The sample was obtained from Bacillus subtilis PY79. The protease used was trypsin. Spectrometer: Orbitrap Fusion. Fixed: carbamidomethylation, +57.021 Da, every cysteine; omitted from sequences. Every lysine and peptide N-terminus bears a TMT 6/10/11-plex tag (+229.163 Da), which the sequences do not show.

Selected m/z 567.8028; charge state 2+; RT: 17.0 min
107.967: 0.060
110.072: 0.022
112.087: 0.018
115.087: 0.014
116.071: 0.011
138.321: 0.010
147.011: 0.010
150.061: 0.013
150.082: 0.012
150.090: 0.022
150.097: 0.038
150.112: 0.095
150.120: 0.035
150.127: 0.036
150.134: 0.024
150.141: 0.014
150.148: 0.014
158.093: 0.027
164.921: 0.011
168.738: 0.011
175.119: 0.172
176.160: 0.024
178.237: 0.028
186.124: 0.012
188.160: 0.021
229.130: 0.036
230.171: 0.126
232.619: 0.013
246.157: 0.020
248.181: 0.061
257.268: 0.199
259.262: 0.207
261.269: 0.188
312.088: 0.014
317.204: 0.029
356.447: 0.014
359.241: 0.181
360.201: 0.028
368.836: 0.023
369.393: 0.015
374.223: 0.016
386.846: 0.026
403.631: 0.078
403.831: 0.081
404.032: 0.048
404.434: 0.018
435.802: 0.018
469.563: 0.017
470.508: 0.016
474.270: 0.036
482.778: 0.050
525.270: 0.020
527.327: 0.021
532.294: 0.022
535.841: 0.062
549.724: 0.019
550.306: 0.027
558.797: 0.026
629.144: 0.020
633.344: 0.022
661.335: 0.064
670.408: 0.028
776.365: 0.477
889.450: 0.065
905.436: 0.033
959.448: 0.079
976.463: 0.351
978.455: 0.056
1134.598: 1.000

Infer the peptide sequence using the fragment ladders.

Converting the precursor at m/z 567.8028 (2+) to neutral mass gives 1133.591 Da.

y series, read from the C-terminus, starting from water plus a proton (19.018):
y1 175.119: +156.101 = R
y2 246.157: +71.038 = A
y3 359.241: +113.084 = L/I
y4 474.270: +115.029 = D
Beyond the last y ion, up to the whole peptide (MH+): 660.33 = a gap that this step does not resolve

b fragments, read from the N-terminus, starting with one proton (1.007):
b1 317.204: +316.197 = S with the terminal +229.16
b2 374.223: +57.019 = G
b4 532.294: +158.071 = a mass that would fit A + S, or G + T
b5 661.335: +129.041 = E
b6 776.365: +115.030 = D
b7 889.450: +113.085 = L/I
Between the last b ion and the whole peptide (MH+ - H2O): 227.14 = a mass that would fit A + R, or L/I + N, or Q + V

Partial sequence: SG<158.071>EDLAR. Leu and Ile weigh the same, so both are written L.

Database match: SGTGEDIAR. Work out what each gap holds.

TG weighs 158.069, for the gap of 158.071.
Its calculated mass is 1133.588 Da, and the precursor gives 1133.591.

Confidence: 99%
Peak identities:
* 112.087 = imm. R-NH3
* 158.093 = y1-NH3
* 175.119 = y1
* 229.130 = y2-NH3
* 230.171 = cleaved tag
* 246.157 = y2
* 317.204 = b1
* 359.241 = y3
* 374.223 = b2
* 474.270 = y4
* 532.294 = b4
* 558.797 = p-H2O++
* 633.344 = a5
* 661.335 = b5
* 776.365 = b6
* 889.450 = b7
* 1134.598 = p